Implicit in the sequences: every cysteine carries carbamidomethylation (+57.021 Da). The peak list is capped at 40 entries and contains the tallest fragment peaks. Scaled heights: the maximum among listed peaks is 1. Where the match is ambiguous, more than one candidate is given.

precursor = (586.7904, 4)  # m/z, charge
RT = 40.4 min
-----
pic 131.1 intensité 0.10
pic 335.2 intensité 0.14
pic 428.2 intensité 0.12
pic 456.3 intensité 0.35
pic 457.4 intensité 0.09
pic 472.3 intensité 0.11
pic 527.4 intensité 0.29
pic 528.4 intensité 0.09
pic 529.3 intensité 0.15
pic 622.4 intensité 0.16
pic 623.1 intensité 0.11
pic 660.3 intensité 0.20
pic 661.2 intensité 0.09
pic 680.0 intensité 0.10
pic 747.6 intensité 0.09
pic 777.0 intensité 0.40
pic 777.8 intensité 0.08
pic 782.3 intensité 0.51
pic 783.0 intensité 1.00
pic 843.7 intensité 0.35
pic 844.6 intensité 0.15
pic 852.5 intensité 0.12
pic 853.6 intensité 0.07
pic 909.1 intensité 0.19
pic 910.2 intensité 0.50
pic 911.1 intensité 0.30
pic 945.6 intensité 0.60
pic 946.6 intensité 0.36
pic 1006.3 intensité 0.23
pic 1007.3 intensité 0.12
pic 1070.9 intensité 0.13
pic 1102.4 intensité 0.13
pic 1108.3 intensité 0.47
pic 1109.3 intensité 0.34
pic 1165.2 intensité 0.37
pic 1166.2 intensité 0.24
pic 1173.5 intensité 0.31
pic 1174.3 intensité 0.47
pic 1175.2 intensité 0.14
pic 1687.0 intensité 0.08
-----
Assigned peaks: 131.1 = y2^2; 472.3 = y4; 945.6 = y17^2
Peptide: GMEHGMEPTDMLFDPLALVIK
Estimated confidence: low, 60%
Lower-ranked matches: anything else - low, 40%
Neutral mass: 2343.132 Da

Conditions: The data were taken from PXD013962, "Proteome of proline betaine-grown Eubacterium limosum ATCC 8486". Biological source: Eubacterium limosum. Experimental condition: strain: ATCC 8486; material: cells; medium: defined medium with 50 mM proline betaine; treatment: growth substrate proline betaine. For digestion, trypsin was used. Instrument of acquisition: Orbitrap Fusion. Fragment m/z values are accurate only to about 0.5.